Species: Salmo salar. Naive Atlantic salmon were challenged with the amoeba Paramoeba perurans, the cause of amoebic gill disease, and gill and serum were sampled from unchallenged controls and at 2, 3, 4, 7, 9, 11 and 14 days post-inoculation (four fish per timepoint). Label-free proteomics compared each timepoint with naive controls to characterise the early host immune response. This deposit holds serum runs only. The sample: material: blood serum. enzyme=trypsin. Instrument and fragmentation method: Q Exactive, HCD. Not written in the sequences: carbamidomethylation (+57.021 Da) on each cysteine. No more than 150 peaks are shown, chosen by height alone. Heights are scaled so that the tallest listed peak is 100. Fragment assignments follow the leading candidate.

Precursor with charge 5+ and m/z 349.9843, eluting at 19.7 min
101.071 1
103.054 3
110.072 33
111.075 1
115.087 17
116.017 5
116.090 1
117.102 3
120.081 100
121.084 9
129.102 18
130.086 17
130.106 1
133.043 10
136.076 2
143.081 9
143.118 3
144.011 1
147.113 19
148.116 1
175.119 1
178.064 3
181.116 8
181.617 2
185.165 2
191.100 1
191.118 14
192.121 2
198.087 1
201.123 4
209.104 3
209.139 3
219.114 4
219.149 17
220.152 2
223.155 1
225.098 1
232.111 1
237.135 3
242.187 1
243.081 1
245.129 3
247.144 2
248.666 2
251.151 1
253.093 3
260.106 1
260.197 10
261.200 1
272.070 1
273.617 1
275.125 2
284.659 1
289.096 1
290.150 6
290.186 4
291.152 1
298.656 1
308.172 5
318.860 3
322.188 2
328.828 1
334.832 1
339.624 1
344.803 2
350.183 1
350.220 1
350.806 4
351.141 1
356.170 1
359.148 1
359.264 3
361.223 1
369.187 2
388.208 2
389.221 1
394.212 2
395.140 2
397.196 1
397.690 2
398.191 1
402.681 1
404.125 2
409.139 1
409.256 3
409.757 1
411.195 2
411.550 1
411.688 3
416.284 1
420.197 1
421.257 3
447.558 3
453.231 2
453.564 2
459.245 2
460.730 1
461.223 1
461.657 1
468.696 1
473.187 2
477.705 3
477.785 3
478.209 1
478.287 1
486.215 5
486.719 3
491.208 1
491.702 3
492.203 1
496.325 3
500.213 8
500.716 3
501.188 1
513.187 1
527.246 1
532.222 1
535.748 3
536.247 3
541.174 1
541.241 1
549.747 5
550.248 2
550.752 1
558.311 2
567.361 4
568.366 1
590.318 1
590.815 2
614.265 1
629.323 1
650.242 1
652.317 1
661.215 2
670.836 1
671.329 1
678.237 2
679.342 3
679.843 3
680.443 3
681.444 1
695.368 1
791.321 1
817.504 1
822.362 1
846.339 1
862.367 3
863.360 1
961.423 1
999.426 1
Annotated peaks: 147.11 = y1 +K, 260.20 = y2 +I, 359.26 = y3 +V, 496.33 = y4 +H, 248.67 = y4++, 567.36 = y5 +A, 680.44 = y6 +I, 817.50 = y7 +H, 409.26 = y7++, 477.79 = y8++ +H, 318.86 = y8+++, 679.34 = y11++ +CQD, 453.23 = y11+++, 143.08 = b2 +AA, 290.15 = b3 +F, 389.22 = b4 +V, 129.10 = y1-H2O, 130.09 = y1-NH3, 242.19 = y2-H2O, 590.32 = y10-H2O++, 590.82 = y10-NH3++, 670.84 = y11-NH3++, 115.09 = a2, 361.22 = a4, 191.12 = int(AF-CO), 209.10 = int(AH), 209.14 = int(HV-CO), 219.11 = int(AF), 219.15 = int(FV-CO), 223.16 = int(HI-CO), 225.10 = int(DH-CO), 232.11 = int(VC-CO), 237.14 = int(HV), 247.14 = int(FV), 251.15 = int(HI), 253.09 = int(DH), 260.11 = int(VC), 275.13 = int(HH), 289.10 = int(CQ), 308.17 = int(AHV), 322.19 = int(HIA), 350.22 = int(HVI), 388.21 = int(HHI), 404.13 = int(CQD), 421.26 = int(IAHV), 459.25 = int(HHIA), 478.21 = int(AFVC), 101.07 = Imm-Q, 110.07 = Imm-H, 120.08 = Imm-F, 133.04 = Imm-C(cam), 111.08 = Imm-H 13C, 116.09 = a2 13C, 121.08 = Imm-F 13C, 130.11 = y1-H2O 13C, 148.12 = y1 13C, 192.12 = int(AF-CO) 13C, 220.15 = int(FV-CO) 13C, 261.20 = y2 13C, 291.15 = b3 13C, 409.76 = y7++ 13C, 453.56 = y11+++ 13C, 478.29 = y8++ 13C, 568.37 = y5 13C, 679.84 = y11++ 13C, 681.44 = y6 13C
Interpretation: AAFVCQDHHIAHVIK
Confidence: 0.99
Molecular formula: C78H120N24O20S
Calculated monoisotopic mass: 1744.8831 Da
Mass error: +1.1 ppm
Matched intensity: 70%
Source protein: Hemopexin (hpxa, A0A1S3PQV6)